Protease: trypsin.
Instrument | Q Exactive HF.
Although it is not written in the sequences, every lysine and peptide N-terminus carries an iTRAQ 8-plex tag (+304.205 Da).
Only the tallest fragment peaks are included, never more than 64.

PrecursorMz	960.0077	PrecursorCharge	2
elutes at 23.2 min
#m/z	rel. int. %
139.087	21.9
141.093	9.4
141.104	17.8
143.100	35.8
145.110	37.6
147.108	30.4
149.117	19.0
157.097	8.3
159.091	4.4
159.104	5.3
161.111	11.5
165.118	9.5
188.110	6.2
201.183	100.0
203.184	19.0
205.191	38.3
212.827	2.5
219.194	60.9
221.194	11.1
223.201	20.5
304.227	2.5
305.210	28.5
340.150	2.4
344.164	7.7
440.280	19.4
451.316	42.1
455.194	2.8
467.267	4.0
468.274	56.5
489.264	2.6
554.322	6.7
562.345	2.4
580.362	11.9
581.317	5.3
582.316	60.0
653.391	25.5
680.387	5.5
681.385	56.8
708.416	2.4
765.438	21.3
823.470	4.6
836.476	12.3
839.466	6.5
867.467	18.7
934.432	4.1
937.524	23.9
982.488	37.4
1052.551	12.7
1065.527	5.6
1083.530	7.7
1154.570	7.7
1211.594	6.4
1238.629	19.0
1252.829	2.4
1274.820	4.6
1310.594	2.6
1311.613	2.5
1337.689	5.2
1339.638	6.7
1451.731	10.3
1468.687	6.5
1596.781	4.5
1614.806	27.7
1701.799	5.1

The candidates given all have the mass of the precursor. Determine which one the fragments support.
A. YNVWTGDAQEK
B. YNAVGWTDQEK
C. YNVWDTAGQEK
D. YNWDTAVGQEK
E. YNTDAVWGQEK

C, namely YNVWDTAGQEK. Matched b and y ions: 14 for A, 10 for B, 20 for C, 12 for D and 12 for E.

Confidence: 99%
Peak identities: W immonium at 159.09, cleaved tag at 305.21, a1 at 440.28, y1 at 451.32, b1 at 468.27, a2 at 554.32, y2-H2O at 562.35, y2 at 580.36, b2 at 582.32, a3 at 653.39, b3 at 681.39, y3 at 708.42, y4 at 765.44, y5 at 836.48, a4 at 839.47, b4 at 867.47, y6 at 937.52, b5 at 982.49, y7 at 1052.55, b6-H2O at 1065.53, b6 at 1083.53, b7 at 1154.57, b8 at 1211.59, y8 at 1238.63, y9 at 1337.69, b9 at 1339.64, y10 at 1451.73, b10 at 1468.69